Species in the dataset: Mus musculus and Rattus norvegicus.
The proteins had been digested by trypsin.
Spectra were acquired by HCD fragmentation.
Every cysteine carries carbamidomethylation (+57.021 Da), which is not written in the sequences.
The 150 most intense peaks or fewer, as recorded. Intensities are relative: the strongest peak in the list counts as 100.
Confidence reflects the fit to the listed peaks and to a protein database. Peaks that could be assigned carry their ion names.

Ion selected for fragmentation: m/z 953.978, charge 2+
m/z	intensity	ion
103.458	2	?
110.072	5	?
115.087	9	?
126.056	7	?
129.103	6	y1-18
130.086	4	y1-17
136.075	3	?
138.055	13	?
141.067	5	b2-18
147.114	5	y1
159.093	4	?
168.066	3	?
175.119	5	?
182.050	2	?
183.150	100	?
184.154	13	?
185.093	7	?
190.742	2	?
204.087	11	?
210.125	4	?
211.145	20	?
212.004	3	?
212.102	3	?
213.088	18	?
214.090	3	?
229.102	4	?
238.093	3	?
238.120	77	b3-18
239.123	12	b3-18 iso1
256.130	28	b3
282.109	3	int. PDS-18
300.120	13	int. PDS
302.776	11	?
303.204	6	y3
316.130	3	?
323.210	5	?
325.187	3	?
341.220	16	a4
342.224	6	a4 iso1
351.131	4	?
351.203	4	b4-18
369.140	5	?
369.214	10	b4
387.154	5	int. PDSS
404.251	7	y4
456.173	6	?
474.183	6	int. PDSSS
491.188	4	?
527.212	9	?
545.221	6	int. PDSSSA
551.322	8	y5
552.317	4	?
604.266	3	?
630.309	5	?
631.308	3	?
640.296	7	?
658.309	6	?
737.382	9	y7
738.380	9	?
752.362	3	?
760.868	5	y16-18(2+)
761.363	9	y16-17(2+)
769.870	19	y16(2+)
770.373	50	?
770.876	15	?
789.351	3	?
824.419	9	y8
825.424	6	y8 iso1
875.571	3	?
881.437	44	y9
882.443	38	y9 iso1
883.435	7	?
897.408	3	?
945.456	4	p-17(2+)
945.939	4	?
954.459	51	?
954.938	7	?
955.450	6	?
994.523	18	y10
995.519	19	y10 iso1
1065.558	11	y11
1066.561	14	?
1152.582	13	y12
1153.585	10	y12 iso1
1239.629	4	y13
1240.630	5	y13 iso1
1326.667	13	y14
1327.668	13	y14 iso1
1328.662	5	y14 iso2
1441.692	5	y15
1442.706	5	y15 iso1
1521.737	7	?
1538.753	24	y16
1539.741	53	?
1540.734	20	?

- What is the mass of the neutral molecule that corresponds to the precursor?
  1905.941 Da, obtained as 2 × (m/z − 1.00728).

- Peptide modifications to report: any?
  No.

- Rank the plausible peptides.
  GTPIPDSSSALGSGEFTGVK (0.99)

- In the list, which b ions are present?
  b3 and b4.

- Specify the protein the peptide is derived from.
  Epidermal growth factor receptor substrate 15-like 1 (Eps15l1, A0A8I6A726, Rattus norvegicus), residues 365 to 384.

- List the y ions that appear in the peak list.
  y1, y3, y4, y5, y7, y8, y9, y10, y11, y12, y13, y14, y15 and y16.

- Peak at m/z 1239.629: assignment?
  The peak at m/z 1239.629 belongs to y13, i.e. the last 13 residues (SSALGSGEFTGVK), charge 1+.